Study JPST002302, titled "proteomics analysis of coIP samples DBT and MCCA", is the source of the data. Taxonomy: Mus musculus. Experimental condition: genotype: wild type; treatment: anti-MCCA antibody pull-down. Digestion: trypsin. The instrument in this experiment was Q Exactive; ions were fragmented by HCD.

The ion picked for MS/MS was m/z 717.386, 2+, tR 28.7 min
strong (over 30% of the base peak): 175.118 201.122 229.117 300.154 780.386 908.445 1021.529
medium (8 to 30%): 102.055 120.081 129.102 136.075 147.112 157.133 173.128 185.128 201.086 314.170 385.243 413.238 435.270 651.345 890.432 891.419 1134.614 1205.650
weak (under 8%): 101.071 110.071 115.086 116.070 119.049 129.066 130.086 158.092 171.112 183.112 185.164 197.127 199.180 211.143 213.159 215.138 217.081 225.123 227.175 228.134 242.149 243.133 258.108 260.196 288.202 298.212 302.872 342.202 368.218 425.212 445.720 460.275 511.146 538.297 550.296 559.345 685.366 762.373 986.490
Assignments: 175.118 = y1 | 288.202 = y2 | 435.270 = y3 | 550.296 = y4 | 651.345 = y5 | 780.386 = y6 | 908.445 = y7 | 1021.529 = y8 | 1134.614 = y9 | 1205.650 = y10 | 229.117 = b2 | 300.154 = b3 | 413.238 = b4 | 158.092 = y1-NH3 | 762.373 = y6-H2O | 890.432 = y7-H2O | 891.419 = y7-NH3 | 445.720 = y7-H2O++ | 201.122 = a2 | 385.243 = a4 | 157.133 = int AL-CO | 185.128 = int AL | 199.180 = int LI-CO | 201.086 = int EA | 217.081 = int TD | 227.175 = int LI | 242.149 = int IQ | 258.108 = int QE | 298.212 = int ALI | 314.170 = int EAL | 101.071 = immonium Q | 102.055 = immonium E | 120.081 = immonium F
Shortlist:
1) VEALIQETDFLR (99%)
Modifications: none
Theoretical neutral mass: 1432.7562 Da
Share of listed intensity explained: 81%
Bonds covered: 10 of 11
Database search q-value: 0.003
Peptide ends: one end was not made by the enzyme
Order taken from the database: V1-E2